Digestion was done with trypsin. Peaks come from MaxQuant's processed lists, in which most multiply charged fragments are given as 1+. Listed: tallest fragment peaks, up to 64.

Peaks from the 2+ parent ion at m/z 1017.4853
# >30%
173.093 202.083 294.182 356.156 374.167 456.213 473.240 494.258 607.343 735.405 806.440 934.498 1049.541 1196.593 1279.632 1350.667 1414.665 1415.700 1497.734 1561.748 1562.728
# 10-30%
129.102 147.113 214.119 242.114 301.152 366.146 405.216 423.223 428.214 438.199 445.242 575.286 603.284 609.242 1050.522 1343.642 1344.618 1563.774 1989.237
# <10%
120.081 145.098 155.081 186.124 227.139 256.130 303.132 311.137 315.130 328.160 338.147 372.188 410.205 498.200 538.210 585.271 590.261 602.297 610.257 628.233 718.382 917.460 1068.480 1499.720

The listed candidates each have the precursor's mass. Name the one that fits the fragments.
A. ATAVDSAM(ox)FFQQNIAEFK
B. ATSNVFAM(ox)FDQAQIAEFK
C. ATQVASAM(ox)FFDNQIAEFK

Candidate B: ATSNVFAM(ox)FDQAQIAEFK.

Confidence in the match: 99%
Annotation: imm. F (120.081) | y1-H2O (129.102) | a2 (145.098) | y1 (147.113) | b2-H2O (155.081) | b2 (173.093) | internal NV-CO (186.124) | internal SN (202.083) | internal NV (214.119) | b3-H2O (242.114) | y2 (294.182) | internal SNV (301.152) | internal TSN (303.132) | internal DQA (315.130) | internal QAQ (328.160) | b4-H2O (356.156) | internal FAM(ox) (366.146) | b4 (374.167) | y3-H2O (405.216) | y3 (423.223) | a5 (445.242) | b5-NH3 (456.213) | b5 (473.240) | y4 (494.258) | b6-H2O (602.297) | b6-NH3 (603.284) | y5 (607.343) | y6-NH3 (718.382) | y6 (735.405) | y7 (806.440) | y8-NH3 (917.460) | y8 (934.498) | y9 (1049.541) | y10 (1196.593) | y11-CH4SO (1279.632) | y11 (1343.642) | y12-CH4SO (1350.667) | y12 (1414.665) | y13-CH4SO (1497.734) | y13 (1561.748)